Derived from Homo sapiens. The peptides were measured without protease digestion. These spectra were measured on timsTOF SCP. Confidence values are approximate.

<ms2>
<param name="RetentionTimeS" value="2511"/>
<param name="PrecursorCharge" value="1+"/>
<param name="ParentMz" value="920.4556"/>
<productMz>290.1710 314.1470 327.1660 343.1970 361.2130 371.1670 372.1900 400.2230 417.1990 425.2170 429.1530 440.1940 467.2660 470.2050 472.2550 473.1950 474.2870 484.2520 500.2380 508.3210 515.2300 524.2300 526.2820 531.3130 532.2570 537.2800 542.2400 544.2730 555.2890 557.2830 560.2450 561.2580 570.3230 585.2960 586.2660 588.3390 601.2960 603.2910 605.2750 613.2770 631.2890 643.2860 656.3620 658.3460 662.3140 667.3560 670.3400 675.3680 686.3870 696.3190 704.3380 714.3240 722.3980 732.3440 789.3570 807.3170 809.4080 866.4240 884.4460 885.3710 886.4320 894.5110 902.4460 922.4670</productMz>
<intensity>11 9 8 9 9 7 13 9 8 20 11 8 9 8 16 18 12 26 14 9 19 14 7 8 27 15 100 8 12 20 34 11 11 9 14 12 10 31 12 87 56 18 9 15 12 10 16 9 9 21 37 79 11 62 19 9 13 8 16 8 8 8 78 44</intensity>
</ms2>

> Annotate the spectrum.
542.2400 = b7-H2O, 613.2770 = b8-H2O, 714.3240 = b9-H2O, 902.4460 = p-H2O, 732.3440 = b9, 631.2890 = b8, 704.3380 = a9, 560.2450 = b7, 603.2910 = a8, 532.2570 = a7, 789.3570 = b10, 588.3390 = y7, 474.2870 = y5, 561.2580 = b7 13C, 570.3230 = y7-H2O, 429.1530 = b6-H2O, 290.1710 = y3, 675.3680 = y8, 361.2130 = y4, 343.1970 = y4-H2O, 531.3130 = y6

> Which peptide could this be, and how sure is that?
GMGSGGLATGI
How sure: 99%
Not ruled out: n/a